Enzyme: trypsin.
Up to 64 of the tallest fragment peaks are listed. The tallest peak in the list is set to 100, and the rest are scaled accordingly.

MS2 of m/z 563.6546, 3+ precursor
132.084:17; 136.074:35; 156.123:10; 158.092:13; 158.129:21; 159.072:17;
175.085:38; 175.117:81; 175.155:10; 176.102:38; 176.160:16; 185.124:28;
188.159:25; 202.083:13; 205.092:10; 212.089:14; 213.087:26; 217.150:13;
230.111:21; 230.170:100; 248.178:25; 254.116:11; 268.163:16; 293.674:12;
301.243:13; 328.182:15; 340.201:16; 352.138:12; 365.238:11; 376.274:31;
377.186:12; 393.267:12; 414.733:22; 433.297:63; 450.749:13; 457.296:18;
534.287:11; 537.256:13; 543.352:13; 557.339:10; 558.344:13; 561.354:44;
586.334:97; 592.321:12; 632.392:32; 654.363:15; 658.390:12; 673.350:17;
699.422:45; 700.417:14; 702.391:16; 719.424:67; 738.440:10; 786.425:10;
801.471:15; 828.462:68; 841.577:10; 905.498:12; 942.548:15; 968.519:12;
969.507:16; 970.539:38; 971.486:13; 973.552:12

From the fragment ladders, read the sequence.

The 3+ precursor ion, m/z 563.6546, has neutral mass 1687.942 Da.

y ladder as read from the C-terminus, with water plus a proton (19.018) as the base:
y1 376.274: +357.256 = K(+229.16)
y2 433.297: +57.023 = G
y3 561.354: +128.057 = Q
y4 632.392: +71.038 = A
y5 719.424: +87.032 = S
From the last y ion up to MH+: 969.53 = an unresolved gap

b fragments, read from the N-terminus, starting with one proton (1.007):
b2 457.296: +456.289 = perhaps A + R, or L/I + N, or Q + V, after taking off the terminal +229.16 (order unknown)
b3 586.334: +129.038 = E
b4 699.422: +113.088 = L/I
b5 828.462: +129.040 = E
b7 970.539: +142.077 = tentatively A + A

Reading, N- to C-terminus: (456.289 Da)ELE(142.077 Da)SAQGK(+229.16) (unresolved stretches are given as masses). L stands for leucine or isoleucine, which have the same mass.

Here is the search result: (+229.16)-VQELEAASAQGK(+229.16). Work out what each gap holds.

Gap 456.289 -> (+229.16)-VQ (456.290)
Gap 142.077 -> AA (142.074)
Peptide mass: 1687.951 Da (calculated).

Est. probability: 99%
Peaks accounted for: y2++ (217.150), int(AAS) (230.111), tag ion (230.170), a1 (301.243), y1 (376.274), y2 (433.297), b2 (457.296), a3 (558.344), y3 (561.354), b3 (586.334), y4 (632.392), b4 (699.422), y5-NH3 (702.391), y5 (719.424), b5 (828.462), a7 (942.548), b7 (970.539)